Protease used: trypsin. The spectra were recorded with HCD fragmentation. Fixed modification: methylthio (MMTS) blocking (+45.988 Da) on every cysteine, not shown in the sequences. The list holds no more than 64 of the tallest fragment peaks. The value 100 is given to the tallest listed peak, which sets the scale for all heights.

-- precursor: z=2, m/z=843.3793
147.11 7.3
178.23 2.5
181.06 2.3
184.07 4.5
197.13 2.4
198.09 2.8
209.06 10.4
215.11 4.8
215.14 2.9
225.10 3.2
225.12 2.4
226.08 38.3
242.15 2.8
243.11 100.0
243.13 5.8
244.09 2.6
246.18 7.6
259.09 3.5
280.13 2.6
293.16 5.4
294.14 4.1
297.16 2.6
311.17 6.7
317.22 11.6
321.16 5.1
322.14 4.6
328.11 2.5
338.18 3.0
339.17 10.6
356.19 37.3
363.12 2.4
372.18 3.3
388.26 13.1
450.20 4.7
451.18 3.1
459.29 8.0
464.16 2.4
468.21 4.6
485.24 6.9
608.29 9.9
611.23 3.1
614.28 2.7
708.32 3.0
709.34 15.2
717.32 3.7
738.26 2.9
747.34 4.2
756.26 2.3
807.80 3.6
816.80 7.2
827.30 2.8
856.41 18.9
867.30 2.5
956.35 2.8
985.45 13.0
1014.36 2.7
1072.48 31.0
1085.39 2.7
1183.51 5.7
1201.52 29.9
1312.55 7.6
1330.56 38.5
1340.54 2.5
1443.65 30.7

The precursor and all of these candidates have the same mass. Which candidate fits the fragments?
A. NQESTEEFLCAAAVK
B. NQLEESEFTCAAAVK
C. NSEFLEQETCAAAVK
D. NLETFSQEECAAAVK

Select B (NQLEESEFTCAAAVK). Count the b and y ions that match: 9 for A, 17 for B, 7 for C and 6 for D.

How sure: high
Peak assignments:
ion	m/z
y1	147.11
a2	215.11
internal-LE-CO	215.14
b2-H2O	225.10
internal-LE-H2O	225.12
b2-NH3	226.08
internal-QL	242.15
b2	243.11
internal-LE	243.13
y2	246.18
internal-EE	259.09
y3	317.22
b3-H2O	338.18
b3-NH3	339.17
b3	356.19
internal-CAAA	363.12
internal-LEE	372.18
y4	388.26
y5	459.29
b4-NH3	468.21
b4	485.24
y6	608.29
b5	614.28
y7	709.34
y8	856.41
y9	985.45
y10	1072.48
y11-H2O	1183.51
y11	1201.52
y12-H2O	1312.55
y12	1330.56
y13	1443.65